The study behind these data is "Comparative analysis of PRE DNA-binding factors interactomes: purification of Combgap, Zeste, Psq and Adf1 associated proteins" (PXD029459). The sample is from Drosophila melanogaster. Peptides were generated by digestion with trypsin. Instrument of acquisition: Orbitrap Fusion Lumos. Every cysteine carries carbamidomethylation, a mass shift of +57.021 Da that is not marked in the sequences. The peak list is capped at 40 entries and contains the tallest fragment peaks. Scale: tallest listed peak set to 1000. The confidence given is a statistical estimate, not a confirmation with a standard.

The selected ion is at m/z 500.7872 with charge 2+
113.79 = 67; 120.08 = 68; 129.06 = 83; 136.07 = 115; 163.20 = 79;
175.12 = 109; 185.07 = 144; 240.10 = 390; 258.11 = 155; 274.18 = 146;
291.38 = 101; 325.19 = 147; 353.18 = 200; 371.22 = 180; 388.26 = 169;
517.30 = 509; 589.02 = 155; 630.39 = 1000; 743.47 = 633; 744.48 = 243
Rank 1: EQILEQIK - 0.98
Modified residues: none | Elemental formula: C44H77N11O15 | Calculated monoisotopic mass: 999.5601 Da | Precursor mass error: -0.2 ppm | Matched intensity: 65% | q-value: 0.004 | Protein's organism: Drosophila melanogaster | Order not shown by the fragments: E1-Q2, Q6-K8
Annotated peaks:
* 388.26 = y3
* 517.30 = y4
* 630.39 = y5
* 743.47 = y6
* 258.11 = b2
* 240.10 = b2-H2O
* 353.18 = b3-H2O